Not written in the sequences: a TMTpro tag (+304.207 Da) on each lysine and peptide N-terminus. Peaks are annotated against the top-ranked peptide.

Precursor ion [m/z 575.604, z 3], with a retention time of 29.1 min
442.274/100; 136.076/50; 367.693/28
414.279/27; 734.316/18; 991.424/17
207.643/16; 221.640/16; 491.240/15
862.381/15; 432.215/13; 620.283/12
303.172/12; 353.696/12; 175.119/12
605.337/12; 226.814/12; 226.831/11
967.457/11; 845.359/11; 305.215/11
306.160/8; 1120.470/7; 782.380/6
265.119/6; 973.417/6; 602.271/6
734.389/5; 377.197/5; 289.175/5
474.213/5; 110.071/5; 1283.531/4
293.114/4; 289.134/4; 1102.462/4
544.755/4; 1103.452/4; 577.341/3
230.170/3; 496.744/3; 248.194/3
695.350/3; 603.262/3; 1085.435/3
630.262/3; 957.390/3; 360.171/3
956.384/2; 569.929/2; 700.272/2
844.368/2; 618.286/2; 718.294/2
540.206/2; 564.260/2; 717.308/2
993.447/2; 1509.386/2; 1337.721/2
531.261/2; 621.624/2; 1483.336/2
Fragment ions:
175.119	y_1 +R
306.160	y_2 +M
377.197	y_3 +A
491.240	y_4 +N
620.283	y_5 +E
862.381	y_7 +QN
991.424	y_8 +E
1120.470	y_9 +E
1283.531	y_10 +Y
442.274	b_1 +H
221.640	b_1++
605.337	b_2 +Y
303.172	b_2++
367.693	b_3++ +E
432.215	b_4++ +E
289.134	y_2-NH3
360.171	y_3-NH3
474.213	y_4-NH3
602.271	y_5-H2O
844.368	y_7-H2O
845.359	y_7-NH3
973.417	y_8-H2O
1102.462	y_9-H2O
1103.452	y_9-NH3
544.755	b_6-NH3++
414.279	a_1
577.341	a_2
569.929	prec-NH3+++
265.119	int YE-CO
293.114	int YE
110.071	H immonium
136.076	Y immonium
305.215	whole tag
Best match: HYEEQNENAMR (secure)
Modifications: only the fixed ones; Calculated mass: 1723.7909 Da; Bonds covered: 9 of 10; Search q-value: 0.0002; Order not shown by the fragments: Q5-N6

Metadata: The enzyme used for digestion was trypsin. Instrument used: Orbitrap Fusion Lumos.